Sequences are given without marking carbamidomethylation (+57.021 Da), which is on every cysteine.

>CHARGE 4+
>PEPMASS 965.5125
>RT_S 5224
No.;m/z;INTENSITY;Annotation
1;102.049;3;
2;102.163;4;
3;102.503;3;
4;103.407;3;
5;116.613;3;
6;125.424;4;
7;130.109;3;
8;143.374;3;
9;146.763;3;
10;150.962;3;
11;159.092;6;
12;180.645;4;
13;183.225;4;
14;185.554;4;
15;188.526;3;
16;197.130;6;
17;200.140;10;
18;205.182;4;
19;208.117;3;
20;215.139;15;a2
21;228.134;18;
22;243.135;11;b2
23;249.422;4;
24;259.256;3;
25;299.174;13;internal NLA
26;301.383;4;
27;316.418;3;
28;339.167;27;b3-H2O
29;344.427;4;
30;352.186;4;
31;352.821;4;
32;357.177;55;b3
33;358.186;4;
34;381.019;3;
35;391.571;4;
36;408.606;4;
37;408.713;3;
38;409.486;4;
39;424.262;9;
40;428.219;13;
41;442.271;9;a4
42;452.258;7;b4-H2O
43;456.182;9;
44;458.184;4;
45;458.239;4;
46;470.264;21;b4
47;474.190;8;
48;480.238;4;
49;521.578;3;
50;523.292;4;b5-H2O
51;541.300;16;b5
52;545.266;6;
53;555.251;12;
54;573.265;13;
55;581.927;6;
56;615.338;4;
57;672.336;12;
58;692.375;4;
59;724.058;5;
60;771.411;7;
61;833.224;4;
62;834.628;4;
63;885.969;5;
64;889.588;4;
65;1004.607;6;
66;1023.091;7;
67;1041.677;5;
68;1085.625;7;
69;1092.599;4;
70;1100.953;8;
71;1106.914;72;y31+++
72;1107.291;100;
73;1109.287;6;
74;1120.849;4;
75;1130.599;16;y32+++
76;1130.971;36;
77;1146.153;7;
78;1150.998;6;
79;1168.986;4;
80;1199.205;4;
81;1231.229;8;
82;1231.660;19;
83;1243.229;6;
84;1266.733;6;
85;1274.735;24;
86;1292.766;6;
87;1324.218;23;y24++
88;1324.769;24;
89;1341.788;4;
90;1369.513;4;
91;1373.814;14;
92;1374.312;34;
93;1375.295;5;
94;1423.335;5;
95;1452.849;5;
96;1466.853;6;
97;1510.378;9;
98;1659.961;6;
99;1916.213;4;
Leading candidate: EINLAPDSSSVVVSGLM[Oxidation]VATKYEVSVYALKDTLTSR
Probability: 0.60
Close rivals: nothing close
Measured neutral mass: 3858.021 Da

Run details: Sample origin: Homo sapiens. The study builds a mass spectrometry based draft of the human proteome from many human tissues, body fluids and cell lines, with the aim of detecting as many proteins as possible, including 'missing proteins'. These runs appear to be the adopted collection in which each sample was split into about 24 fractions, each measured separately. Digestion of the proteins employed trypsin. MS2 fragmentation method: HCD.